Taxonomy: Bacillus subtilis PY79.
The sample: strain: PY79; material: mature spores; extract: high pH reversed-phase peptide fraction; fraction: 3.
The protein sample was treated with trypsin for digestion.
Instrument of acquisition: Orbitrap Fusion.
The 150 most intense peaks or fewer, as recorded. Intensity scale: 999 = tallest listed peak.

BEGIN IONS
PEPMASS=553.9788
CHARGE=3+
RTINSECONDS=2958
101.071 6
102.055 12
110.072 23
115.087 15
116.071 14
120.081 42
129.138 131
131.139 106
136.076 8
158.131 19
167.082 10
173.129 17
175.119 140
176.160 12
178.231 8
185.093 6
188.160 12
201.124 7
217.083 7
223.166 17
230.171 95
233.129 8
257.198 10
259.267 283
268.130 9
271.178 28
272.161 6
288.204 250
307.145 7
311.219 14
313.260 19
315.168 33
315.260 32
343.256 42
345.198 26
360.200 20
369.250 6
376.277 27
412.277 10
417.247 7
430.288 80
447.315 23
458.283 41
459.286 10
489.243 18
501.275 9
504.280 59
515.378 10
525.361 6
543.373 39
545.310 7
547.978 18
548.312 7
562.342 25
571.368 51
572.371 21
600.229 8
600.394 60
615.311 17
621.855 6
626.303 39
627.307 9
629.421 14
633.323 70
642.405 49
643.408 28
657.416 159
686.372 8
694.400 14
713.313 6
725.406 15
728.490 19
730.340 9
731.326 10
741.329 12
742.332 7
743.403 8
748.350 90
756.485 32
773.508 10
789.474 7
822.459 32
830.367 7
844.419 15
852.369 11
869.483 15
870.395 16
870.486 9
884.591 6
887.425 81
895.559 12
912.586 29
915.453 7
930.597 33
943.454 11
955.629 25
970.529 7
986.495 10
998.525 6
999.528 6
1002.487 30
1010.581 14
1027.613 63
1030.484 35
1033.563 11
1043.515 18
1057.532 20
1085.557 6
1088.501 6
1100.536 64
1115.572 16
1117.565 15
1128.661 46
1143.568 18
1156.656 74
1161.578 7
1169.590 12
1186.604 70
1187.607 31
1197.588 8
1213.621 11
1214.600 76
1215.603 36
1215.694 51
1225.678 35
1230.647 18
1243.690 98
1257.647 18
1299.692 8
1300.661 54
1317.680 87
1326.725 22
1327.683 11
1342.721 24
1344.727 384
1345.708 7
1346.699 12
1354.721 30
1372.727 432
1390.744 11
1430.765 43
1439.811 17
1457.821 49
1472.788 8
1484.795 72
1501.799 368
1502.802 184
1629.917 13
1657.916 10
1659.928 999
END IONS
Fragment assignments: 175.119 = y1 +R, 288.204 = y2 +I, 417.247 = y3 +E, 504.280 = y4 +S, 633.323 = y5 +E, 748.350 = y6 +D, 1117.565 = y10, 1230.647 = y11 +L, 1317.680 = y12 +S, 343.256 = b1 +[TMT6plex]-I, 430.288 = b2 +S, 543.373 = b3 +L, 600.394 = b4 +G, 657.416 = b5 +G, 756.485 = b6 +V, 912.586 = b7 +R, 1027.613 = b8 +D, 1156.656 = b9 +E, 1243.690 = b10 +S, 1372.727 = b11 +E, 271.178 = y2-NH3, 615.311 = y5-H2O, 730.340 = y6-H2O, 731.326 = y6-NH3, 887.425 = y7-NH3, 986.495 = y8-NH3, 1043.515 = y9-NH3, 1100.536 = y10-NH3, 1213.621 = y11-NH3, 1300.661 = y12-NH3, 412.277 = b2-H2O, 525.361 = b3-H2O, 895.559 = b7-NH3, 1010.581 = b8-NH3, 1225.678 = b10-H2O, 1354.721 = b11-H2O, 315.260 = a1, 515.378 = a3, 629.421 = a5, 728.490 = a6, 884.591 = a7, 1128.661 = a9, 1215.694 = a10, 547.978 = precursor-H2O(3+), 1659.928 = precursor, 315.168 = int(SLGG), 102.055 = imm E, 230.171 = tag ion, 129.138 = reporter, 131.139 = reporter, 548.312 = precursor-H2O(3+) M+1
First choice: [TMT6plex]-ISLGGVRDESEIR (prob. 99%)
Modified residues: a TMT 6/10/11-plex tag on the N-terminus
Molecular formula: C67[13C]4H123N20[15N]O24
Calculated monoisotopic mass: 1658.9154 Da
Precursor mass error: -0.5 ppm
Share of listed intensity explained: 57%
Neutral mass: 1658.915 Da
Further peaks fit a co-eluting peptide: [TMT6plex]-DILAFQDHEGQR (3+, m/z 553.29): 360.200 = y3, 458.283 = b2, 489.243 = y4, 571.368 = b3, 626.303 = y5, 642.405 = b4, 741.329 = y6, 789.474 = b5